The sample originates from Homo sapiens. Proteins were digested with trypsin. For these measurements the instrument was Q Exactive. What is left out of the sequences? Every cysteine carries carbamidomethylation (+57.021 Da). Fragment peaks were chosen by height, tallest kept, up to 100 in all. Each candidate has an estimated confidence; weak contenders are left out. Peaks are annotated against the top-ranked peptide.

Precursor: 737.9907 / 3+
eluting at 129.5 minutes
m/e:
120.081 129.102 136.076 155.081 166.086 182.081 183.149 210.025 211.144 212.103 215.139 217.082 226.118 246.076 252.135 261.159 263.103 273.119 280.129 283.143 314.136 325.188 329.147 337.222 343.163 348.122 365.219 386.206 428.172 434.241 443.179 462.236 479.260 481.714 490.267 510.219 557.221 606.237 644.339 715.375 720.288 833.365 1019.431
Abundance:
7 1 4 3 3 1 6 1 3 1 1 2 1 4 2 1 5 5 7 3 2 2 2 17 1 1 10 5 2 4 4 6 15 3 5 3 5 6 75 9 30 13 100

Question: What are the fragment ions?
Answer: {"166.086": "y1", "280.129": "y2", "490.267": "y4", "644.339": "y6", "715.375": "y7", "212.103": "b2", "428.172": "b4", "557.221": "b5", "720.288": "b6", "833.365": "b7", "1019.431": "b9", "263.103": "y2-NH3", "155.081": "int PG", "183.149": "int PI-CO", "211.144": "int PI", "217.082": "int TD", "226.118": "int APG", "252.135": "int PGP", "314.136": "int PTD", "325.188": "int PIN", "348.122": "int MSE", "365.219": "int PGPI", "443.179": "int PTDE", "479.260": "int PGPIN", "606.237": "int PTDEY", "120.081": "Imm-F", "136.076": "Imm-Y"}

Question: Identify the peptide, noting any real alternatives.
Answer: NPTDEYLEGMMSEAPGPINF (confidence 99%)

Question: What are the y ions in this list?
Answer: y1, y2, y4, y6 and y7.

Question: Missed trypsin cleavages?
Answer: No site was missed.

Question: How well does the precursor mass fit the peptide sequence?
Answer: The computed m/z is 737.9906; the error is therefore +0.1 ppm.